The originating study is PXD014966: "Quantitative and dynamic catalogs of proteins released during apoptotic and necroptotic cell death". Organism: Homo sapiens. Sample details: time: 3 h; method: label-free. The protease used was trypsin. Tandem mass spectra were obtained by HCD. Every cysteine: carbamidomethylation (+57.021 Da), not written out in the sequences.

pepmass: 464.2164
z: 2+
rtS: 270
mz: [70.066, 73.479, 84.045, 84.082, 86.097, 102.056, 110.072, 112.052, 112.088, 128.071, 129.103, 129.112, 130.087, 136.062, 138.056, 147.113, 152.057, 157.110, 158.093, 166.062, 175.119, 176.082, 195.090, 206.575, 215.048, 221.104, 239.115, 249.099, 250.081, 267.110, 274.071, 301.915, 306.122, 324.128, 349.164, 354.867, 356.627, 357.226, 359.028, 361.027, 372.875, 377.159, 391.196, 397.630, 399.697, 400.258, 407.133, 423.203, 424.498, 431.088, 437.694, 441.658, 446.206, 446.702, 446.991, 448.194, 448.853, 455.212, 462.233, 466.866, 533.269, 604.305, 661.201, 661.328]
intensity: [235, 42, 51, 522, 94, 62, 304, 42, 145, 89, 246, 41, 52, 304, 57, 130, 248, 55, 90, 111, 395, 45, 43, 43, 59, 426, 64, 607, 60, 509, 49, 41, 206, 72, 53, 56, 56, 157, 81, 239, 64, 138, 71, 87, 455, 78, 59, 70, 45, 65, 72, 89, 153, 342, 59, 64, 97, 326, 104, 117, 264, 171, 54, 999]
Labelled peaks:
* 175.12 = y_1 +R
* 391.20 = y_3 +SE
* 462.23 = y_4 +A
* 533.27 = y_5 +A
* 604.31 = y_6 +A
* 661.33 = y_7 +G
* 399.70 = y_8²⁺ +H
* 267.11 = b_2 +EH
* 324.13 = b_3 +G
* 377.16 = b_8²⁺
* 157.11 = y_1-H2O
* 158.09 = y_1-NH3
* 249.10 = b_2-H2O
* 306.12 = b_3-H2O
* 448.19 = b_5-H2O
* 102.06 = a_1
* 239.12 = a_2
* 455.21 = p-H2O²⁺
* 195.09 = int HG
* 84.05 = immonium E-H2O
* 110.07 = immonium H
* 112.09 = immonium R-NH3
* 129.11 = immonium R
Top hit: EHGAAASER
Chance of being right: 0.99
Elemental formula: C36H58N14O15 | Theoretical neutral mass: 926.4206 Da | Bond coverage: 7 of 8 | Organism: Homo sapiens | Precursor neutral mass: 926.418 Da | Residues the ladder does not order: S7-E8